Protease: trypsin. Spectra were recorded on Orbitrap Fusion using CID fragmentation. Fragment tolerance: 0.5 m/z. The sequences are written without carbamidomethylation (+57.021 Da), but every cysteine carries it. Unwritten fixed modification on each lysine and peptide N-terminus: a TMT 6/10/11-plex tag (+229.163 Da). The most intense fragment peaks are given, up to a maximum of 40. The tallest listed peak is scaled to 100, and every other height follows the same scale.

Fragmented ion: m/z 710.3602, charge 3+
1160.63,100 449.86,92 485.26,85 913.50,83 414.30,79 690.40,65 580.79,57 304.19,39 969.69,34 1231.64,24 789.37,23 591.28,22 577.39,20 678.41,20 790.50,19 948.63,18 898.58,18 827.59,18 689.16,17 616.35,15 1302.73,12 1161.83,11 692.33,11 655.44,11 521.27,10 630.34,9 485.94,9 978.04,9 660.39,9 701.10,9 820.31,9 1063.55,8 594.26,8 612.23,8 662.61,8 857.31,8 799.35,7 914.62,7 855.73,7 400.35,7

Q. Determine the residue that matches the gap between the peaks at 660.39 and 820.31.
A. The separation is 159.92, consistent with cysteine (C) with carbamidomethylation at residue mass 160.03.

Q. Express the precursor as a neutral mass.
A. M = (m/z − 1.00728) × 3 = 2128.059 Da.

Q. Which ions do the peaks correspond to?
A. 1160.63 [y10] | 449.86 [b6++] | 485.26 [b7++] | 913.50 [b15++] | 414.30 [b5++] | 690.40 [b4] | 580.79 [y10++] | 304.19 [y2] | 969.69 [b7] | 1231.64 [y11] | 591.28 [b9++] | 577.39 [b3] | 948.63 [y8] | 898.58 [b6] | 827.59 [b5] | 616.35 [y11++] | 1302.73 [y12] | 1161.83 [y10 isotope] | 655.44 [b10++] | 978.04 [b16++] | 660.39 [y6] | 820.31 [y7] | 1063.55 [y9] | 662.61 [a4] | 799.35 [b13++]

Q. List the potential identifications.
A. LYALHAAPDQCGALDER [99%]

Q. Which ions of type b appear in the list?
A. b3, b4, b5, b6, b7, b9, b10, b13, b15 and b16.